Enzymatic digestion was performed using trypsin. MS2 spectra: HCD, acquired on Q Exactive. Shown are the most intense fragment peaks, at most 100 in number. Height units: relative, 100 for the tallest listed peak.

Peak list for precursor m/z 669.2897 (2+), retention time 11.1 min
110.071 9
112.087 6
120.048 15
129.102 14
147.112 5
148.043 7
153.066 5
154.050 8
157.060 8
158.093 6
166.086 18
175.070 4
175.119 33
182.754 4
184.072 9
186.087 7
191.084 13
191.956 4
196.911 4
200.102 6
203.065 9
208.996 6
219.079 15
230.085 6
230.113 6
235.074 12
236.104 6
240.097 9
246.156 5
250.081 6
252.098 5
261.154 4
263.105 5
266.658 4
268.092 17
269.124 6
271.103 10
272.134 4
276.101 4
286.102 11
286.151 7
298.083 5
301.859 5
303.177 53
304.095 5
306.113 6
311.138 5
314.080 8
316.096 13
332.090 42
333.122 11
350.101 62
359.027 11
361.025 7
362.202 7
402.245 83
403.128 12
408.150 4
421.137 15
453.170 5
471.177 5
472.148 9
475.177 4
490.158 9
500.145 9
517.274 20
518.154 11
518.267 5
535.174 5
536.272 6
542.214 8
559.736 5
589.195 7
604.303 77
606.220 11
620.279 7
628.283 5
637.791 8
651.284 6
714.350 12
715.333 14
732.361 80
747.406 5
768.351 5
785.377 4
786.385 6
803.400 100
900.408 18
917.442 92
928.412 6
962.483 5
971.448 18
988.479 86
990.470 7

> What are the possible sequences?
DSM[+15.9949]ANAQSDVGAR
Match confidence: confident, 99%
Could also be: n/a

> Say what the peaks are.
175.119 y1 +R
246.156 y2 +A
303.177 y3 +G
402.245 y4 +V
517.274 y5 +D
604.303 y6 +S
732.361 y7 +Q
803.400 y8 +A
917.442 y9 +N
988.479 y10 +A
203.065 b2 +DS
350.101 b3 +M[+15.9949]
421.137 b4 +A
606.220 b6 +NA
158.093 y1-NH3
286.151 y3-NH3
714.350 y7-H2O
715.333 y7-NH3
900.408 y9-NH3
971.448 y10-NH3
286.102 b3-CH4SO
332.090 b3-H2O
403.128 b4-H2O
518.154 b5-NH3
589.195 b6-NH3
175.070 a2
186.087 int. AN
191.084 int. M[+15.9949]A-CO
200.102 int. AQ
219.079 int. M[+15.9949]A
235.074 int. SM[+15.9949]
306.113 int. SM[+15.9949]A
333.122 int. M[+15.9949]AN
112.087 Imm-R-NH3

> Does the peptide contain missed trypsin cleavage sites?
Missed sites: 0.

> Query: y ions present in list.
y1, y2, y3, y4, y5, y6, y7, y8, y9 and y10.

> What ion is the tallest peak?
The signal at m/z 803.400 is annotated y8: the last 8 residues (AQSDVGAR), charge 1+.

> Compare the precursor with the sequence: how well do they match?
The calculated m/z is 669.2911, so the error is -2.2 ppm.